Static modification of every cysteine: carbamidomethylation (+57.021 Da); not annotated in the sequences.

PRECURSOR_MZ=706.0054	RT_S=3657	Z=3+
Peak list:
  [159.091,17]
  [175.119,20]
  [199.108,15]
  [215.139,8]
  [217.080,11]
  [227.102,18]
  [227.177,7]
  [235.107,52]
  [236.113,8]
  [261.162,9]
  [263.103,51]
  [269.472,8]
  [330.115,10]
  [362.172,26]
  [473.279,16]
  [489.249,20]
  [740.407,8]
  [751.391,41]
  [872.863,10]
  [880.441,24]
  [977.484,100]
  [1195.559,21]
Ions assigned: 175.12 y1+, 473.28 y4+, 751.39 y6+, 880.44 y7+, 977.48 y8+, 489.25 y8++, 1195.56 y10+, 263.10 b2+, 362.17 b3+, 235.11 a2+, 199.11 internal-PE-CO, 217.08 internal-DT, 227.10 internal-PE
Best candidate: DFVLMDTVSMPEFMANLR
Estimated confidence: probable, 90%
Modified residues: none
Monoisotopic mass: 2114.9839 Da
Precursor mass error: +4.9 ppm
Intensity explained: 83%
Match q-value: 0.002
Protein match: Unconventional myosin-Id (MYO1D, O94832)
Location: 13-30
Organism: Homo sapiens
Specificity: one end was not made by the enzyme
Residues the ladder does not order: D1-F2, L4-V8, S9-M10, F13-M14, A15-L17

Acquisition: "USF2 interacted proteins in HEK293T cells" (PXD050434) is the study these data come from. The sample is from Homo sapiens. Conditions of this sample: strain: HEK293T; material: cells; genotype: overexpression of GFP-USF2; treatment: GFP-Trap pull-down (bait GFP-USF2); extract: GFP-Trap eluate. Proteolytic enzyme: trypsin. Instrument: Orbitrap Exploris 240; fragmentation: HCD.